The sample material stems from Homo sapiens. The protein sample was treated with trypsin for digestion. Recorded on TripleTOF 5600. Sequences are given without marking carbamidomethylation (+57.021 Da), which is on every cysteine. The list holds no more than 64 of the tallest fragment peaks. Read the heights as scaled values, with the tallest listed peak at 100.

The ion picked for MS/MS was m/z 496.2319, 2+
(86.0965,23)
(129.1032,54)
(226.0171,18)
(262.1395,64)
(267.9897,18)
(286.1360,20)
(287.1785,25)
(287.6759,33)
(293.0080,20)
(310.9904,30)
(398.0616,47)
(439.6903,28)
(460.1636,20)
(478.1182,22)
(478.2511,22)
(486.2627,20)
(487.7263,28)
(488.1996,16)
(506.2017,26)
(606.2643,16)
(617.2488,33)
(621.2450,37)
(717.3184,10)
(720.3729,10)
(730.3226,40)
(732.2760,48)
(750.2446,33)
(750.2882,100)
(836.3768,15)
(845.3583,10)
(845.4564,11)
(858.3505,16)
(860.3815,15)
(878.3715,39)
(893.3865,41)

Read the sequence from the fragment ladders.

Precursor at m/z 496.2319 and 2+, hence neutral mass 990.449 Da.

y ions in order from the C-terminus, measured from water plus a proton (19.018):
y2 262.1395: +243.1217 = a gap (could be D + K, or R + S, in either order)
y4 506.2017: +244.0622 = a gap (could be D + E, in either order)
y5 621.2450: +115.0433 = D
y6 750.2882: +129.0432 = E
y7 878.3715: +128.0833 = K
Step from the final y ion to the whole peptide (MH+): 113.09 = L/I

The b ladder begins at 1.007 (a proton) and is read from the N-terminus:
b? 486.2627: +485.2554 = a gap, not read here
b? 730.3226: +244.0599 = a gap (could be D + E, in either order)
b? 845.3583: +115.0357 = D
Interval from the last b ion to the full peptide (MH+ less H2O): 128.09 = K

Combined: LKED<244.0599>DK. These steps give only the mass of each gap. Read L as L or I.

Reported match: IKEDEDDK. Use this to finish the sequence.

244.0599: ED, 244.070 by calculation
Whole peptide: calculated 990.451 Da, measured 990.449.

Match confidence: 99%
Peak annotations: 86.0965 = imm(L/I); 129.1032 = y_1-H2O; 262.1395 = y_2; 439.6903 = y_7²⁺; 486.2627 = b_4; 487.7263 = precursor-NH3²⁺; 488.1996 = y_4-H2O; 506.2017 = y_4; 621.2450 = y_5; 730.3226 = b_6; 732.2760 = y_6-H2O; 750.2882 = y_6; 845.3583 = b_7; 878.3715 = y_7